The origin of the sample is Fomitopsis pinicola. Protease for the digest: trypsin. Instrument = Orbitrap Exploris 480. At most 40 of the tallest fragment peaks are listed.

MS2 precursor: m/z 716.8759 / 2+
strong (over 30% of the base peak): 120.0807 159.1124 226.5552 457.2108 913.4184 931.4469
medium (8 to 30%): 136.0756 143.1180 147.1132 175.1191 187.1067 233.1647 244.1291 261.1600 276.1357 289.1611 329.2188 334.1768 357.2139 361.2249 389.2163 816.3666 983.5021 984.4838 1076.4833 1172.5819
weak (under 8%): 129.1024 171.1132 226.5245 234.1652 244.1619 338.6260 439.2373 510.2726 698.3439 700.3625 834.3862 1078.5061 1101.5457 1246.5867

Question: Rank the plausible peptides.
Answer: IFAGLPTLSENDR
Match confidence: confident, 99%

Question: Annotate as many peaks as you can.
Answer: immonium F 120.0807 | y(1) 175.1191 | a(2) 233.1647 | a(2) isotope 234.1652 | b(2) 261.1600 | b(4) 389.2163 | y(7)-H2O 816.3666 | y(7) 834.3862 | y(8)-H2O 913.4184 | y(8) 931.4469 | y(10) 1101.5457 | y(11) 1172.5819

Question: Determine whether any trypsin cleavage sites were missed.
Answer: Missed cleavages: none.

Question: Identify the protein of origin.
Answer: SURF4-domain-containing protein (FOMPIDRAFT_1025053, S8DWD9, Fomitopsis schrenkii), residues 183 to 195.

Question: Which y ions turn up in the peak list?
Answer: y1, y7, y8, y10 and y11.

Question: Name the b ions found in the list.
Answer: b2 and b4.